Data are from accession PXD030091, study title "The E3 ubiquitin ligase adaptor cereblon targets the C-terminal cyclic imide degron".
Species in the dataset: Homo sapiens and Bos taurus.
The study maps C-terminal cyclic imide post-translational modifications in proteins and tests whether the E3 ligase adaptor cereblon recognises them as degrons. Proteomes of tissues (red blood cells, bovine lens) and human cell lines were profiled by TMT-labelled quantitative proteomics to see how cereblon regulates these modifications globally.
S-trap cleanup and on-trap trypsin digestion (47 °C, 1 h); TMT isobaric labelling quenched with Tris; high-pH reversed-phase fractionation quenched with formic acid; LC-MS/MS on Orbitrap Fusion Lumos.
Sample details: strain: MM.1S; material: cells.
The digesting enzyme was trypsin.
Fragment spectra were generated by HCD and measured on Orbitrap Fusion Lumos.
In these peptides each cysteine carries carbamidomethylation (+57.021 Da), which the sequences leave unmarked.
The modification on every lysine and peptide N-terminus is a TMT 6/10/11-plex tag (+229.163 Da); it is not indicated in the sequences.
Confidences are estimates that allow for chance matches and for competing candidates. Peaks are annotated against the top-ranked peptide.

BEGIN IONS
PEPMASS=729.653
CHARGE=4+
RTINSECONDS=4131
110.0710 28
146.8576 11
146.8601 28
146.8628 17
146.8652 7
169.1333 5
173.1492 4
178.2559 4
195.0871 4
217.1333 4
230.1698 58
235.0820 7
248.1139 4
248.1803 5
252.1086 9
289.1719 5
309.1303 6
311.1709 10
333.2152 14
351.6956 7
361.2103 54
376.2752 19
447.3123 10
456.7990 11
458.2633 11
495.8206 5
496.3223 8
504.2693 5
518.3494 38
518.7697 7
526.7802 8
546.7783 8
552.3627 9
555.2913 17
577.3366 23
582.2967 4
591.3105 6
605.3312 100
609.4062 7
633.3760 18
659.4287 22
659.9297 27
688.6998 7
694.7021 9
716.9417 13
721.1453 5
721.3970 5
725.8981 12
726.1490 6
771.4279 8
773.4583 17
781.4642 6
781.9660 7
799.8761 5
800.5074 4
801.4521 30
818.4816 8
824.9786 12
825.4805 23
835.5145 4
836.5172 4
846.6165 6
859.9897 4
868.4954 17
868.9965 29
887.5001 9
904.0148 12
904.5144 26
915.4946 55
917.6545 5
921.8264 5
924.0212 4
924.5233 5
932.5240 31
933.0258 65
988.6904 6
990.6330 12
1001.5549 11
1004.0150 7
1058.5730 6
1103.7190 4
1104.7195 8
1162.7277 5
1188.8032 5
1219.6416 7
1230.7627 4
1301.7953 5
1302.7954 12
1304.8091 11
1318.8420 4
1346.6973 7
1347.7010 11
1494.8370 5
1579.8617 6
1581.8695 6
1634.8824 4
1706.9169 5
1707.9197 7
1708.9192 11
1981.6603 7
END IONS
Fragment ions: y1 +K at 376.2752, y2 +A at 447.3123, y3 +A at 518.3494, y4 +D at 633.3760, y5 +K at 990.6330, y5^2 at 495.8206, y6 +L at 1103.7190, y6^2 at 552.3627, y8^2 +TL at 659.4287, y9^2 +D at 716.9417, y10^2 +E at 781.4642, y11^2 +S at 824.9786, y12^2 +S at 868.4954, y13^2 +A at 904.0148, y14^2 +G at 932.5240, b1 +M at 361.2103, b2 +P at 458.2633, b3 +F at 605.3312, b5 +PV at 801.4521, b6 +N at 915.4946, b7^2 +H at 526.7802, b8^2 +G at 555.2913, b13^2 at 799.8761, y12-NH3^2 at 859.9897, b8-NH3^2 at 546.7783, b9-NH3^2 at 582.2967, a1 at 333.2152, a3 at 577.3366, a5 at 773.4583, a6 at 887.5001, internal HG at 195.0871, internal NH at 252.1086, internal NHG at 309.1303, internal PVN at 311.1709, imm H at 110.0710, intact tag at 230.1698, y8^2 13C at 659.9297, y10^2 13C at 781.9660, y11^2 13C at 825.4805, y12^2 13C at 868.9965, y13^2 13C at 904.5144, y14^2 13C at 933.0258
Call: MPFPVNHGASSEDTLLKDAAK, probability 99%
Modifications: only the fixed ones; Monoisotopic mass: 2914.5831 Da; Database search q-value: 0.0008; Protein: Ubiquitin carboxyl-terminal hydrolase isozyme L1 (UCHL1, P09936); Location: 179-199; Order not fixed by the main ion series: P4-V5, T14-L15